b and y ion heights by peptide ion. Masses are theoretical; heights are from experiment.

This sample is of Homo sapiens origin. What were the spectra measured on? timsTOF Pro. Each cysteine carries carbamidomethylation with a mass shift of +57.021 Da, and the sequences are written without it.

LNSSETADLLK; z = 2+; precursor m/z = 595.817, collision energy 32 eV
373.281 655 y3
488.308 819 y4
559.345 491 y5
789.435 426 y7
876.467 565 y8
963.499 999 y9
1077.542 475 y10

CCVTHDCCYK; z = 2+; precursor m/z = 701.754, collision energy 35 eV
310.176 701 y2
321.069 771 b2
420.137 657 b3
470.207 999 y3
521.185 824 b4
630.237 394 y4
658.244 762 b5
745.264 850 y5
773.271 639 b6
882.323 666 y6
933.301 403 b7
983.371 683 y7
1082.439 894 y8
1256.395 579 b9

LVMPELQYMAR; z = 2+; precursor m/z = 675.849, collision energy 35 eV
344.200 632 b3
377.197 513 y3
540.260 559 y4
668.318 953 y5
781.403 999 y6
811.438 174 b7
910.445 843 y7
1007.498 641 y8
1138.538 92 y9

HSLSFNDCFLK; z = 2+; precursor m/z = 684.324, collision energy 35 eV
225.098 999 b2
260.197 844 y2
407.265 655 y3
567.296 324 y4
572.283 364 b5
682.323 999 y5
686.326 81 b6
796.366 398 y6
801.353 412 b7
943.434 797 y7
961.383 412 b8
1030.466 317 y8
1108.452 364 b9
1143.550 621 y9
1230.582 479 y10

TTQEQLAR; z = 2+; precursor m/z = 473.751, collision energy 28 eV
203.103 332 b2
359.240 378 y3
460.204 309 b4
487.299 255 y4
616.341 347 y5
744.400 999 y6
845.448 317 y7

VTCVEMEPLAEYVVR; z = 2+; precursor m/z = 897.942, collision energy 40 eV
361.154 605 b3
373.256 782 y3
460.222 999 b4
536.319 447 y4
589.265 421 b5
665.362 414 y5
720.305 500 b6
736.399 348 y6
849.348 683 b7
946.536 585 y8
1059.485 309 b9
1075.578 408 y9
1206.619 401 y10
1335.661 611 y11

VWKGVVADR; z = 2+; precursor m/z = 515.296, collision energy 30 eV
286.155 351 b2
414.250 308 b3
460.251 999 y4
471.271 123 b4
559.320 586 y5
570.340 326 b5